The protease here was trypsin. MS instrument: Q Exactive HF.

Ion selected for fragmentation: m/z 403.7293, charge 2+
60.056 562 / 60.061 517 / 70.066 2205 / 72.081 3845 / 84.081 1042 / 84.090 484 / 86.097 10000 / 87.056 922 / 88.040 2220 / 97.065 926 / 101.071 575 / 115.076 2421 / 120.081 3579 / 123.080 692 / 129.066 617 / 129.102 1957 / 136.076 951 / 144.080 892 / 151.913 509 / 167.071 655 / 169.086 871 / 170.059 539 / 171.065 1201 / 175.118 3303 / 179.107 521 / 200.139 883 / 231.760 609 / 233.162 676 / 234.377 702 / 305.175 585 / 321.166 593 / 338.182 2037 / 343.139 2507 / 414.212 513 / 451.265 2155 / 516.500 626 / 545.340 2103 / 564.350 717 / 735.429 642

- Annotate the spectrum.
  {"86.097": "immonium L/I", "175.118": "y1", "451.265": "y3", "338.182": "y2", "136.076": "immonium Y", "87.056": "immonium N", "564.350": "y4", "129.066": "b2", "101.071": "a2"}

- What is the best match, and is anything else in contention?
    AGNILYR: 98%

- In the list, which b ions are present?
  b2.

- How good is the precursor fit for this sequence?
  Calculated m/z: 403.7296; error: -0.7 ppm.